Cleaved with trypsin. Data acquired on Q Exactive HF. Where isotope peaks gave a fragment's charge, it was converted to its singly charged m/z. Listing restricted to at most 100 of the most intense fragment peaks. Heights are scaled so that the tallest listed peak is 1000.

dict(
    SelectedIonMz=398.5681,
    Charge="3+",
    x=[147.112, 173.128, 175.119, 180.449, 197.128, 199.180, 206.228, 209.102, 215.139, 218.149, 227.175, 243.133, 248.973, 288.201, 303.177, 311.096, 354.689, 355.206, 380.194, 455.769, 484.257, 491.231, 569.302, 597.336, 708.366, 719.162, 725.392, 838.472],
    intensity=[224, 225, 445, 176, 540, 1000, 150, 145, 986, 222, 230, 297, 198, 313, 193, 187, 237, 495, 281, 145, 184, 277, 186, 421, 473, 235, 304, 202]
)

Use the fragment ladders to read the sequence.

The precursor has m/z 398.5681 and charge 3+, which gives a neutral mass of 1192.682 Da.

Take water plus a proton (19.018) as the start and read the y series from the C-terminus:
y1 147.112: +128.094 = K
y2 218.149: +71.037 = A
y3 355.206: +137.057 = H
y4 484.257: +129.051 = E
y5 597.336: +113.079 = L/I
y6 725.392: +128.056 = Q
y7 838.472: +113.080 = L/I
From the final y ion to the whole peptide (MH+): 355.22 = an unassigned stretch

Combined: [gap 355.22]LQLEHAK. These steps give only the mass of each gap. Read L as L or I.

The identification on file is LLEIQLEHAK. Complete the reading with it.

355.22 Da is LLE, whose residues add up to 355.211.
Peptide mass: 1192.682 Da (calculated).

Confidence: 0.99
Matched peaks: y1 (147.112); a2 (199.180); int(HA) (209.102); int(LE-CO) (215.139); y2 (218.149); b2 (227.175); int(LE) (243.133); y6-NH3^2 (354.689); y3 (355.206); int(LEH) (380.194); y4 (484.257); y5 (597.336); y6-NH3 (708.366); y6 (725.392); y7 (838.472)